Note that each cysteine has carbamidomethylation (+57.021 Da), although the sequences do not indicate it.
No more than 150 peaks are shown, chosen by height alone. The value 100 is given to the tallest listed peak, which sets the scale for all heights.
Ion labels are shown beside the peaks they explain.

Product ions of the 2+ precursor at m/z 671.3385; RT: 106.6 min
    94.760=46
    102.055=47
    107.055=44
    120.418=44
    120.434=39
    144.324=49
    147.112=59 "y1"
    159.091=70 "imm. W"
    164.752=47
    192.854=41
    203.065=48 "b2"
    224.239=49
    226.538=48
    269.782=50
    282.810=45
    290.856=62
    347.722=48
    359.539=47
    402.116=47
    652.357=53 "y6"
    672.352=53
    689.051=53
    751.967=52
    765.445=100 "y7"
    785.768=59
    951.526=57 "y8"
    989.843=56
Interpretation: DSSTWLTAYVAK, 90%
Chemical formula: C61H92N14O20; Monoisotopic mass: 1340.6612 Da; Share of listed intensity explained: 27%; Bond coverage: 5 of 11; Measured neutral mass: 1340.662 Da; Order not fixed by the main ion series: D1-S2, S3-T4, T7-A11

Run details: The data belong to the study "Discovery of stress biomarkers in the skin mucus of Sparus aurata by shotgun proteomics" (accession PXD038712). The material is from Sparus aurata. Experimental condition: material: skin mucus; treatment: hypoxia. Proteins were subjected to digestion with trypsin. Acquisition was done on Q Exactive.